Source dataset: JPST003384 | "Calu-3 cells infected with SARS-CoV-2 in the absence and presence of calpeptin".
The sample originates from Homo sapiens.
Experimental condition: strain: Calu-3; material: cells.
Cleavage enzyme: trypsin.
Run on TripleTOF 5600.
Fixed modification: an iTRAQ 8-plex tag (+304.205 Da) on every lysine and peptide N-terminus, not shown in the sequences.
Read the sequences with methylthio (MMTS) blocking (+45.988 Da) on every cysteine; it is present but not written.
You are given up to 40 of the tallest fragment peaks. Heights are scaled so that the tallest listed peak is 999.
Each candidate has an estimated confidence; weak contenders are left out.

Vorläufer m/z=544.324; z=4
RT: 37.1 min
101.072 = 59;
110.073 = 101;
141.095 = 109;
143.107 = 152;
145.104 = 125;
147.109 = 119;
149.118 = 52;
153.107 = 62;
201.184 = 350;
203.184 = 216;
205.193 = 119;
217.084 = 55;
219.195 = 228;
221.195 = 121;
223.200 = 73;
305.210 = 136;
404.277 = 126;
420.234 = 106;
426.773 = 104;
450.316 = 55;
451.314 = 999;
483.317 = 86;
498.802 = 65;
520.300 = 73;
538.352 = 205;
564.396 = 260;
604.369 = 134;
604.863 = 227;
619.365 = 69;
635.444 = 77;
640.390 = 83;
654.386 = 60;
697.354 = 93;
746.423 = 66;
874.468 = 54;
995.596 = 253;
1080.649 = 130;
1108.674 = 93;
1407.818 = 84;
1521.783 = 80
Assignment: DKLDQVSSEIK
Confidence: almost certain
Modified residues: only the fixed ones | Molecular formula: C74[13C]21H164N23[15N]3O30 | Protein's organism: Homo sapiens | Neutral mass: 2173.267 Da
Identified fragments: y(1) (451.314); y(2) (564.396); b(1) (420.234); b(2)^2 (426.773); b(3)^2 (483.317); b(4) (1080.649); b(5)^2 (604.863); b(6)^2 (654.386); Q immonium (101.072); tag ion (305.210)